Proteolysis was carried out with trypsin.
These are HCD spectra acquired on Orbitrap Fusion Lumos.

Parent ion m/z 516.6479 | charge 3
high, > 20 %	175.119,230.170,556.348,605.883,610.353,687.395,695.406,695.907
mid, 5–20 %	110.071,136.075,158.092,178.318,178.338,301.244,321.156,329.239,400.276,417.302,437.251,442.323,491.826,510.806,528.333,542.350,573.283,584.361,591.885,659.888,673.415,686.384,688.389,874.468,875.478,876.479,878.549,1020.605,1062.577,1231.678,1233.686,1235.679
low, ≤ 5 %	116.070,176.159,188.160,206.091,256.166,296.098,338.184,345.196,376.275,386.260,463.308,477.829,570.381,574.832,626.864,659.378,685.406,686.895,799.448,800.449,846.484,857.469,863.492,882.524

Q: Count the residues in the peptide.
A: The peptide has 9 residues.

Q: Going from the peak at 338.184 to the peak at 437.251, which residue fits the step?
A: Difference 99.067, in line with valine (V) (residue mass 99.068).

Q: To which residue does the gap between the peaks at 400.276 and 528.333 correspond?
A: Measured gap 128.057 versus residue mass 128.059: a match to glutamine (Q).

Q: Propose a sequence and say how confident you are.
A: {"[+229.1629]-VAQPK[+229.1629]EVYR": 0.99}

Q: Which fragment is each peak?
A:
Y immonium 136.075
y1-NH3 158.092
y1 175.119
cleaved tag 230.170
a1 301.244
y2-NH3 321.156
b1 329.239
y2 338.184
b2 400.276
y3 437.251
b5²⁺ 491.826
y6²⁺ 510.806
b3 528.333
b6²⁺ 556.348
y7²⁺ 574.832
int(PK[+229.1629]E) 584.361
b7²⁺ 605.883
y8²⁺ 610.353
y6 1020.605

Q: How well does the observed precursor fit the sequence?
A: The m/z should be 516.6485 in theory, so the error is -1.2 ppm.

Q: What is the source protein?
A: Heterogeneous nuclear ribonucleoprotein D-like (HNRNPDL, O14979), residues 307 to 315.

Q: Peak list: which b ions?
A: b1, b2, b3, b5, b6 and b7.

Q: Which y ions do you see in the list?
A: y1, y2, y3, y6, y7 and y8.